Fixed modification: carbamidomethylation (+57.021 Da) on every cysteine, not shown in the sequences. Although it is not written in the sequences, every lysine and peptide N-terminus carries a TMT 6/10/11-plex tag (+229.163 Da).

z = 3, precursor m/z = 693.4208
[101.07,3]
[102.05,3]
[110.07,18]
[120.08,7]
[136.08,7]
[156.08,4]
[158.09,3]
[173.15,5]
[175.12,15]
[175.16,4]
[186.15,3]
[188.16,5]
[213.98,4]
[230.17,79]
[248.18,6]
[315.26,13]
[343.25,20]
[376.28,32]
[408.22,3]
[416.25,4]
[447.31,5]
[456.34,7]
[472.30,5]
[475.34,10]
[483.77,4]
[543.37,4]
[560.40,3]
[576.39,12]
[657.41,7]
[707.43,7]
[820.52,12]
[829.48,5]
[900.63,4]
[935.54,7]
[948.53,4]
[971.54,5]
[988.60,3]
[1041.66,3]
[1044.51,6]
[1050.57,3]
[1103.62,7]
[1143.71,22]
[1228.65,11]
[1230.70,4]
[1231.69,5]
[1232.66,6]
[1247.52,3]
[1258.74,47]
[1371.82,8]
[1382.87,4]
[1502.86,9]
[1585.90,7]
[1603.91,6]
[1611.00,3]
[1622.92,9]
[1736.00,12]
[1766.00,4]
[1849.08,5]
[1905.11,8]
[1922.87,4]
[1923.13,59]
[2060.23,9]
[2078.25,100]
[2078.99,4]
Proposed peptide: IISKQDDLMTVK
Certainty: 0.99
Alternatives: n/a
Mods: only the fixed ones | Monoisotopic mass: 2077.2425 Da | Precursor error: -1.0 ppm | Bond coverage: 11 of 11 | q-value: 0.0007 | From protein: Calcium uptake protein 2, mitochondrial (MICU2, Q8IYU8) | Location: 203-214 | Organism: Homo sapiens | Precursor neutral mass: 2077.241 Da
Fragment assignments: {"101.07": "imm(Q)", "230.17": "whole tag", "315.26": "a1", "343.25": "b1", "376.28": "y1", "456.34": "b2", "475.34": "y2", "543.37": "b3", "576.39": "y3", "707.43": "y4", "820.52": "y5", "900.63": "b4", "935.54": "y6", "1050.57": "y7", "1143.71": "b6", "1258.74": "b7", "1371.82": "b8", "1502.86": "b9", "1585.90": "b10-H2O", "1603.91": "b10", "1622.92": "y10", "1736.00": "y11", "2078.25": "p"}

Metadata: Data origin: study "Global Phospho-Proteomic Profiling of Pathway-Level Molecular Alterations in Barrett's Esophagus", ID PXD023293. The sample derives from Homo sapiens. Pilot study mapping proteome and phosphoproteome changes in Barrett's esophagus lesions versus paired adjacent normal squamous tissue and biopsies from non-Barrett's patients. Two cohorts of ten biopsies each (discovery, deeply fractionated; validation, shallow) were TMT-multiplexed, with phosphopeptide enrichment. Experimental condition: material: esophageal biopsy; multiplexed: Barrett's esophagus, paired adjacent normal and non-Barrett's control biopsies. Protease: trypsin. The instrument in this experiment was Q Exactive HF-X. The peak lists were processed by MaxQuant, which moves fragments of known charge to their 1+ m/z.